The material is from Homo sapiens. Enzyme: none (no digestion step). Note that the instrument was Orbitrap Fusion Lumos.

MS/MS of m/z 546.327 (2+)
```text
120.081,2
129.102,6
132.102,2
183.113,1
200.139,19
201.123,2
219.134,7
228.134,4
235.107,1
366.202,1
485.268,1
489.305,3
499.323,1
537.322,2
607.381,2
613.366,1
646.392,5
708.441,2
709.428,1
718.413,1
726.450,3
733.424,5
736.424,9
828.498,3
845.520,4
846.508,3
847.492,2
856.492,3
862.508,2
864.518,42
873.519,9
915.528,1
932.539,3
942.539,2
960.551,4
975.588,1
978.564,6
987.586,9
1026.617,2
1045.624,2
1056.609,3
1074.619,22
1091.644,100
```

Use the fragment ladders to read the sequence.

Precursor (2+) at m/z 546.327: neutral mass 1090.639 Da.

y series | from C-terminus | start H2O + H+ (19.018):
y1 132.102: +113.084 = L/I
y2 219.134: +87.032 = S
y3 366.202: +147.068 = F
y5 607.381: +241.179 = a gap that may be K + L/I (this step gives no order)
y6 736.424: +129.043 = E
y7 864.518: +128.094 = K
End of the y ladder to MH+: 227.13 = a gap that may be A + R, or L/I + N, or Q + V (this step gives no order)

With a proton (1.007) as the starting point, the b ladder from the N-terminus reads:
b2 228.134: +227.127 = a gap that may be A + R, or L/I + N, or Q + V (this step gives no order)
b4 485.268: +257.134 = a gap that may be A + W, or E + K, or R + T (this step gives no order)
b5 613.366: +128.098 = K
b6 726.450: +113.084 = L/I
b7 873.519: +147.069 = F
b8 960.551: +87.032 = S
Step from the last b ion to MH+ less water: 113.09 = L/I

From these steps alone: <gap 227.127>KEKLFSL. Any L could be I.

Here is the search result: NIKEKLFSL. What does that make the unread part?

227.127 Da is NI, whose residues add up to 227.127.
Total: 1090.639 Da calculated, 1090.639 Da from the precursor.

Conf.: 0.99
Fragment matches: 132.102: y_1, 219.134: y_2, 366.202: y_3, 607.381: y_5, 736.424: y_6, 864.518: y_7, 489.305: y_8(2+), 228.134: b_2, 485.268: b_4, 613.366: b_5, 726.450: b_6, 873.519: b_7, 960.551: b_8, 201.123: y_2-H2O, 718.413: y_6-H2O, 846.508: y_7-H2O, 847.492: y_7-NH3, 708.441: b_6-H2O, 709.428: b_6-NH3, 856.492: b_7-NH3, 942.539: b_8-H2O, 200.139: a_2, 845.520: a_7, 537.322: precursor-H2O(2+), 1091.644: precursor, 235.107: FS internal, 499.323: IKEK internal, 120.081: imm F